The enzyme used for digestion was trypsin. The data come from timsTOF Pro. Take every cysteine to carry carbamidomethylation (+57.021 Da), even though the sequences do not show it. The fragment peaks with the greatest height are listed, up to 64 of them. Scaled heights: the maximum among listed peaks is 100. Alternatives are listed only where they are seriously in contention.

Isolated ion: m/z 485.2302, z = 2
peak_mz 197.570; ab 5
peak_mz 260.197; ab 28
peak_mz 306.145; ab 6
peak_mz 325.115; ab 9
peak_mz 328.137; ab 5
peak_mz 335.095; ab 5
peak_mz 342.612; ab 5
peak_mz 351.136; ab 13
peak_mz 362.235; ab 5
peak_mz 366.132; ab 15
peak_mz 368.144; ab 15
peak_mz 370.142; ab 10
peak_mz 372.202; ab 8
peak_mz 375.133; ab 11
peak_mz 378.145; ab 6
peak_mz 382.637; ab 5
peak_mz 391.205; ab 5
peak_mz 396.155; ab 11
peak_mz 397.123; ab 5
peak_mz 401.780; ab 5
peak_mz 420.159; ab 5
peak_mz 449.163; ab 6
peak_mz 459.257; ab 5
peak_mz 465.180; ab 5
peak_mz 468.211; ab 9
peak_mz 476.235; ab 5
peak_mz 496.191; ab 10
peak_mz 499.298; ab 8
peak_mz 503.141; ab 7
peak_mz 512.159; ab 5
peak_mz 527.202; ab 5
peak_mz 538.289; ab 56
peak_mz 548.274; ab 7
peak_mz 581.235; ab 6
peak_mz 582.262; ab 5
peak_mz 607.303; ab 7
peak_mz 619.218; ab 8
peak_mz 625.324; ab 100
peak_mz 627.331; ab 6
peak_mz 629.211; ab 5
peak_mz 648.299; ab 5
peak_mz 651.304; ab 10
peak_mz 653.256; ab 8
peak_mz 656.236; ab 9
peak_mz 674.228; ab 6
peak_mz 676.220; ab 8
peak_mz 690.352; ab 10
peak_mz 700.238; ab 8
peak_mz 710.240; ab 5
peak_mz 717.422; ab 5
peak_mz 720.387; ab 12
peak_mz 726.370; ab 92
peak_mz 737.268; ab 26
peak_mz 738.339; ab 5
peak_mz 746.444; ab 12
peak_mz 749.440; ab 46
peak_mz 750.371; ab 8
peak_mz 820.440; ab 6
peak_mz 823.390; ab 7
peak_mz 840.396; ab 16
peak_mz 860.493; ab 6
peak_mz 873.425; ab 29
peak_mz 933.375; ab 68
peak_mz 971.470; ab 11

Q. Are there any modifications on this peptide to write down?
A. None to report.

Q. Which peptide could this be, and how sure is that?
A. ENTSYDLK
How sure: 99%

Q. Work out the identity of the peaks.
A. y(5) = 625.324, y(6) = 726.370, y(4) = 538.289, y(2) = 260.197, int. SYD = 366.132, y(7)-NH3 = 823.390, y(5)-H2O = 607.303

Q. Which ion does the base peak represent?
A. The peak at m/z 625.324 comes from y(5), that is, the last 5 residues (SYDLK), charge 1+.

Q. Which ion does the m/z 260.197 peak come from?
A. For m/z 260.197, the assignment is y(2): the last 2 residues (LK), charge 1+.

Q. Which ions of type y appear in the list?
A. y2, y4, y5 and y6.